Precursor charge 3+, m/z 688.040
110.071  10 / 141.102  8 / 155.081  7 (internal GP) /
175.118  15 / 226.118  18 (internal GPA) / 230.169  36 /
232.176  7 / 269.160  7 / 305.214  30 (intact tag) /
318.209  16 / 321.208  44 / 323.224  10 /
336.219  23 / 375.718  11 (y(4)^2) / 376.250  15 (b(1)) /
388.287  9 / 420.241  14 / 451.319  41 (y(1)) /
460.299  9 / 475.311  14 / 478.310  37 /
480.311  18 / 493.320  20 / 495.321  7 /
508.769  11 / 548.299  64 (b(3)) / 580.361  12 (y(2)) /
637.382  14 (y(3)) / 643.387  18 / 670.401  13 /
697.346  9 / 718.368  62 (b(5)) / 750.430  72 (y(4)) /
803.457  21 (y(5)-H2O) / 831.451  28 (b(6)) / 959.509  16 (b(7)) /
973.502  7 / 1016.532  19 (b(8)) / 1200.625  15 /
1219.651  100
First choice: (+304.21)-AGDP(+15.99)GLQGPAGAP(+15.99)GEK(+304.21)
Confidence in the match: 75%
Next best: something unlisted (confidence 25%)

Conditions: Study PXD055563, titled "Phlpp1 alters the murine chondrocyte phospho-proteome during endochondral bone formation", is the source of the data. Sample from Mus musculus. The sample: material: chondrocytes; extract: total protein (unenriched); fraction: 11. Proteolytic enzyme: trypsin. What were the spectra measured on? Orbitrap Fusion Lumos.